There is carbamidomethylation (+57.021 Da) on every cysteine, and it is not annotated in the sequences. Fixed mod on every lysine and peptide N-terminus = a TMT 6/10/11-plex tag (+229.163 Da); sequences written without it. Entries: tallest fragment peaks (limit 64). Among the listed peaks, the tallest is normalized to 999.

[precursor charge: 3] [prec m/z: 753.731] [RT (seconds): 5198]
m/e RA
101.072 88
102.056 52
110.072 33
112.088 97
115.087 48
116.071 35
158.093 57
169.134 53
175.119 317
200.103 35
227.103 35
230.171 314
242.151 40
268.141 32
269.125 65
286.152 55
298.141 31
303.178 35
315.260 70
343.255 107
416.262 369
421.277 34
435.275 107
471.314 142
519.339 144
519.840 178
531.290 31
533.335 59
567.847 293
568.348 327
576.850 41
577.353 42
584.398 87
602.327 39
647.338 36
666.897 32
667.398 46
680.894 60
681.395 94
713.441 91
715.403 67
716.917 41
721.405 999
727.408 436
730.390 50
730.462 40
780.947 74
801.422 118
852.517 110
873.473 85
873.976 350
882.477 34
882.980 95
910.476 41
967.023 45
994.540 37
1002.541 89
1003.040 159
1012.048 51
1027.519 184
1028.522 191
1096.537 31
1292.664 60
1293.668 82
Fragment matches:
101.072,Q immonium
102.056,E immonium
112.088,R-17 immonium
158.093,y1-17
175.119,y1
230.171,intact tag
286.152,y2-17
298.141,internal PEA
303.178,y2
315.260,a1
343.255,b1
416.262,y3
435.275,b5^2
471.314,b2
531.290,y4
533.335,b7^2
567.847,b8-98^2
568.348,b8-98^2 13C
584.398,b3
602.327,y5
680.894,b10-98^2
681.395,b10-98^2 13C
713.441,b4
730.390,y6
801.422,y7
852.517,b5-17
873.473,b14-98^2
1027.519,y9
1028.522,y9 13C
1096.537,y10-98
1292.664,y12-98
1293.668,y12-98 13C
Plausible peptides:
  LQLERPVS[Phospho]PEAQADLQR (0.99)
Modifications: phosphorylation on S8 | Theoretical neutral mass: 2258.1623 Da | Share of listed intensity explained: 52% | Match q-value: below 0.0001 | Organism: Mus musculus | Precursor neutral mass: 2258.171 Da

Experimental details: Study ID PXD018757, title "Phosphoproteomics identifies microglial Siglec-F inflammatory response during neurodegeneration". Organism: Mus musculus. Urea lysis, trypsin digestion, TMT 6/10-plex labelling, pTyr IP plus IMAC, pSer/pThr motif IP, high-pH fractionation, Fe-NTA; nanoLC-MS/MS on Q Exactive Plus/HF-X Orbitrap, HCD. Digestion enzyme: trypsin. The spectra were recorded with HCD fragmentation.